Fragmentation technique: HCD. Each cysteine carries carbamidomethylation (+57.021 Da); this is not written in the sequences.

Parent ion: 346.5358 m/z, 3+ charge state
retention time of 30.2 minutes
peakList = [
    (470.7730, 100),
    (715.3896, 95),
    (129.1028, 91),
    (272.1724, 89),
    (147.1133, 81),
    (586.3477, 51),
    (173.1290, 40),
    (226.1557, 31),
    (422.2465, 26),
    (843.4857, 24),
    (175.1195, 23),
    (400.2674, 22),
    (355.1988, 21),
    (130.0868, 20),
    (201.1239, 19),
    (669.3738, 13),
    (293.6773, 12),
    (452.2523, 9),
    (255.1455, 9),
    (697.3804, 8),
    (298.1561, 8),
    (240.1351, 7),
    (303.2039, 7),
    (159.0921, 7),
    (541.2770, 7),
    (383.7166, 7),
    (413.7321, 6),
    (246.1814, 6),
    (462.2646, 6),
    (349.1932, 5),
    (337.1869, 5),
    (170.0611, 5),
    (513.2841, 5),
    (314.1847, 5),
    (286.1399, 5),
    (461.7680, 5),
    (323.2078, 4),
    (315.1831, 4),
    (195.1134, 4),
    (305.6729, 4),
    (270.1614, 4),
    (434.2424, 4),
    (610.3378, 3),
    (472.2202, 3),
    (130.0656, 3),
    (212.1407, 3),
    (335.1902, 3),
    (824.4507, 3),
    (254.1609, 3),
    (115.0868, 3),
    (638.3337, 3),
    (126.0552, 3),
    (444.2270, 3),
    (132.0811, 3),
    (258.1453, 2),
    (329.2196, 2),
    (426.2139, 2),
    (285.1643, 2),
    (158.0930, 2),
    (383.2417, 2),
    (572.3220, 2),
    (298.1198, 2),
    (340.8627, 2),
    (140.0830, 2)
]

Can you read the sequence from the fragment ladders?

Given a precursor m/z of 346.5358 and a charge of 3+, the neutral mass equals 1036.586 Da.

Here is the y series, read from the C-terminus and starting from water plus a proton (19.018):
y1 175.1195: +156.1017 = R
y2 272.1724: +97.0529 = P
y3 400.2674: +128.0950 = K
y4 586.3477: +186.0803 = W
y5 715.3896: +129.0419 = E
y6 843.4857: +128.0961 = K
Mass difference, last y ion to MH+: 194.11 = maybe P + P

b series, reading in from the N-terminus, initial value a proton (1.007):
b2 195.1134: +194.1061 = maybe P + P
b3 323.2078: +128.0944 = K
b4 452.2523: +129.0445 = E
b5 638.3337: +186.0814 = W
Spacing between the final b ion and MH+ minus water: 381.25 = an unresolved gap

The steps fix <gap 194.1061>KEWKPR, where a mass stands for residues that they leave open.

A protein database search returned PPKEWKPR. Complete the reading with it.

PP accounts for the 194.1061 gap (calc. 194.106).
The peptide's calculated mass is 1036.582 Da.

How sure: almost certain, 99%
Explained peaks:
ion	m/z
y1-17	158.0930
immonium W	159.0921
y1	175.1195
b2	195.1134
internal-PK	226.1557
internal-KE-18	240.1351
y2-18	254.1609
y2-17	255.1455
internal-KE	258.1453
y2	272.1724
y4-17^2	285.1643
y4^2	293.6773
y7^3	314.1847
internal-WK	315.1831
b3	323.2078
internal-PKE-18	337.1869
prec-17^3	340.8627
y5-18^2	349.1932
internal-PKE	355.1988
y3-17	383.2417
b6^2	383.7166
y3	400.2674
y6-17^2	413.7321
y6^2	422.2465
internal-KEW-18	426.2139
b4-18	434.2424
internal-KEW	444.2270
b4	452.2523
y7-18^2	461.7680
y7-17^2	462.2646
y7^2	470.7730
internal-PKEW	541.2770
internal-KEWK	572.3220
y4	586.3477
a5	610.3378
b5	638.3337
internal-PKEWK	669.3738
y5-18	697.3804
y5	715.3896
y6	843.4857